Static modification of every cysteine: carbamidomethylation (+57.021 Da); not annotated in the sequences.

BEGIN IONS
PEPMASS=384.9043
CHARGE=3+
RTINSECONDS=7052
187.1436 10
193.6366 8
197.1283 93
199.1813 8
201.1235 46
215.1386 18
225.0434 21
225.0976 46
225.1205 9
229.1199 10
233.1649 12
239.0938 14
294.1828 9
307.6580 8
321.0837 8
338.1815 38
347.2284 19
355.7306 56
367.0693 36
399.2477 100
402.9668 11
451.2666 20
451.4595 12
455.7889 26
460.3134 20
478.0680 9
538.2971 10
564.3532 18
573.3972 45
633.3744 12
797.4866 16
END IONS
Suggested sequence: ELLSHLLSIK
Match confidence: 99%
Elemental formula: C53H93N13O15 | Precursor error: -0.3 ppm | Intensity explained: 60% | Cleavages seen: 6 of 9 | Measured neutral mass: 1151.691 Da
Marked peaks: 201.12 is int. LS, 215.14 is a2, 225.10 is int. SH, 225.12 is b2-18, 338.18 is int. LSH, 347.23 is y3, 355.73 is y6(2+), 399.25 is y7(2+), 451.27 is int. LLSH, 455.79 is y8(2+), 460.31 is y4, 573.40 is y5, 797.49 is y7

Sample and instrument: The specimen is from Aquifex aeolicus. Sample conditions: strain: VF5; material: cells; medium: SME mineral medium with thiosulfate under H2/CO2; time: late exponential phase; extract: total protein extract (5% SDS), S-Trap digestion. Proteolytic enzyme: trypsin. Mass spectrometer: Q Exactive. Fragmentation method: HCD.